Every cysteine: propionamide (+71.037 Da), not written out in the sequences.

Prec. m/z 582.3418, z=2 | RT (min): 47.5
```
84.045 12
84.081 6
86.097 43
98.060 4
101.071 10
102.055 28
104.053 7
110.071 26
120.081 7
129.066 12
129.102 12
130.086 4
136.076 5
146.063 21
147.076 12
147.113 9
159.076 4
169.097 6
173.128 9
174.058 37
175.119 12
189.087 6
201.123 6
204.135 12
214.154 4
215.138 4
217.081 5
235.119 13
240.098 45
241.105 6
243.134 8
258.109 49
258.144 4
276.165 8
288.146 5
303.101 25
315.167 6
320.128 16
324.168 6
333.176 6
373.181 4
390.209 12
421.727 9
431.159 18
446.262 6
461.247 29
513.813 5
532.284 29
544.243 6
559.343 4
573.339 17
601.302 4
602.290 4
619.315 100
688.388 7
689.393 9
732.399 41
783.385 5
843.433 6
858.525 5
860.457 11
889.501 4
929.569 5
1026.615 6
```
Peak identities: 147.113 [y1]; 858.525 [y8]; 929.569 [y9]; 1026.615 [y10]; 513.813 [y10(2+)]; 235.119 [b2]; 129.102 [y1-H2O]; 130.086 [y1-NH3]; 258.144 [y2-H2O]; 288.146 [b3-H2O]; 573.339 [precursor-H2O(2+)]; 84.045 [immonium E-H2O]; 84.081 [immonium K-NH3]; 86.097 [immonium L/I]; 102.055 [immonium E]; 110.071 [immonium H]
Proposed peptide: HPALSIGVLEK - 90%
Formula: C53H90N14O15 | Calculated monoisotopic mass: 1162.6710 Da | Intensity explained: 23% | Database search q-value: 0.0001 | From protein: L-2-hydroxyglutarate dehydrogenase, mitochondrial (L2HGDH, A7MBI3) | Residues: 71-81 | Neutral mass: 1162.669 Da | Residues the ladder does not order: L4-E10
Likely co-fragmented peptide: VSHVSTGGGASLELLEGK, charge 3, m/z 580.97; its peaks: 204.135 [y2]; 324.168 [b3]; 333.176 [y3]; 446.262 [y4]; 559.343 [y5]; 688.388 [y6]

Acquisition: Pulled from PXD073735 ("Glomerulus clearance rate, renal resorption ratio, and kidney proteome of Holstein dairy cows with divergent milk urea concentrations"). Derived from Bos taurus. The sample: strain: German Holstein; material: kidney cortex and medulla; medium: total mixed ration, 15% crude protein. Proteins were subjected to digestion with trypsin. Measurements were performed with Q Exactive HF as the instrument.